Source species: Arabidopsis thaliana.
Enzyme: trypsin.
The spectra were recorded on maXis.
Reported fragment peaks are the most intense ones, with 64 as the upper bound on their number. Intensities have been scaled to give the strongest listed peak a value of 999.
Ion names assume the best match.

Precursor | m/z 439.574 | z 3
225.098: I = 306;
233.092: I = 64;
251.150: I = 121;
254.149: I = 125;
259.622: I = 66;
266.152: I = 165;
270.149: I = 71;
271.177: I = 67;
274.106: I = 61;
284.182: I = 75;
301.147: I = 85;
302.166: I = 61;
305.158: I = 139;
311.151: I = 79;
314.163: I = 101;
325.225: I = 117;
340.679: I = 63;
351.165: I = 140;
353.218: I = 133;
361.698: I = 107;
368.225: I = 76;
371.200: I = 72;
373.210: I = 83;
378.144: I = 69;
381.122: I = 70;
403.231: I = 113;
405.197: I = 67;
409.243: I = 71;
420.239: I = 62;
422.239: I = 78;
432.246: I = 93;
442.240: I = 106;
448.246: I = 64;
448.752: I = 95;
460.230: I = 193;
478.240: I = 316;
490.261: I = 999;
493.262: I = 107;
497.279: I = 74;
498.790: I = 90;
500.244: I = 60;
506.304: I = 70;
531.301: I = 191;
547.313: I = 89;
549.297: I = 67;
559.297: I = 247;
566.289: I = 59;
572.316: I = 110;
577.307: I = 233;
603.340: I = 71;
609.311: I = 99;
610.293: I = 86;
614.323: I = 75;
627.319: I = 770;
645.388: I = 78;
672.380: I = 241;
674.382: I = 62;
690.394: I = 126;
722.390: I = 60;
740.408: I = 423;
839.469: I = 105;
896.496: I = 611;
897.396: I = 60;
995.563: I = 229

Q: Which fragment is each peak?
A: {"403.23": "y3", "490.26": "y4", "627.32": "y5", "314.16": "y5++", "740.41": "y6", "839.47": "y7", "420.24": "y7++", "896.50": "y8", "448.75": "y8++", "995.56": "y9", "225.10": "b2", "478.24": "b5", "577.31": "b6", "690.39": "b7", "609.31": "y5-H2O", "610.29": "y5-NH3", "305.16": "y5-H2O++", "722.39": "y6-H2O", "361.70": "y6-H2O++", "460.23": "b5-H2O", "559.30": "b6-H2O", "672.38": "b7-H2O", "251.15": "int(LH)", "254.15": "int(PVG)", "353.22": "int(PVGV)"}

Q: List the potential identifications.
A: HSPVGVLHSIDR (99%)

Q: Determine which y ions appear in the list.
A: y3, y4, y5, y6, y7, y8 and y9.

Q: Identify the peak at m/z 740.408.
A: m/z 740.408, ion y6, the last 6 residues (LHSIDR), charge 1+.

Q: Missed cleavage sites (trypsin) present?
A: No missed sites.